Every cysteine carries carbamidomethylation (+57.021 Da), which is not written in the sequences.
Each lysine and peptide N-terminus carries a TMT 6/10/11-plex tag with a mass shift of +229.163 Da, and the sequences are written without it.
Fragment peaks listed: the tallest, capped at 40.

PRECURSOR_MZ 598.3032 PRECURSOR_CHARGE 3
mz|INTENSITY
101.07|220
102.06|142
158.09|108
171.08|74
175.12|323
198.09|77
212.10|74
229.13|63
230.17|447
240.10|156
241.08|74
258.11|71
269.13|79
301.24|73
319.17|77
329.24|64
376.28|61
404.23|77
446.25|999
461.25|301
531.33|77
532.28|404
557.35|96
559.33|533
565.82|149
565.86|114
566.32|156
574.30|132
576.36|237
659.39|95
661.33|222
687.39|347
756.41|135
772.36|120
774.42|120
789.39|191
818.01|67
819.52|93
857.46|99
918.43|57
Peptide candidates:
* TDLQSTEQEAGGTAR - 99%
PTMs: only the fixed ones
Formula: C69[13C]4H122N21[15N]O30
Calculated monoisotopic mass: 1791.8802 Da
Precursor mass error: +4.2 ppm
Explained intensity: 76%
Backbone bonds with an ion: 11 of 14
From protein: Obscurin (Obscn, A2AAJ9)
Position in protein: 5017-5031
Organism: Mus musculus
Order not fixed by the main ion series: T1-D2, G12-A14
Peak assignments:
101.07: Q immonium
102.06: E immonium
158.09: y1-NH3
175.12: y1
229.13: y2-NH3
230.17: tag ion
240.10: int EQ-H2O
258.11: int EQ
404.23: y4
446.25: b2
461.25: y5
531.33: a3
532.28: y6
559.33: b3
659.39: a4
661.33: y7
687.39: b4
756.41: b5-H2O
772.36: y8-NH3
774.42: b5
789.39: y8
857.46: b6-H2O
918.43: y9

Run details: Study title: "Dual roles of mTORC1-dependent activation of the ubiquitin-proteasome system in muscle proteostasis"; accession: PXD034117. Biological source: Mus musculus. Sample conditions: material: skeletal muscle. Protease: trypsin. Instrument for these spectra: Q Exactive HF.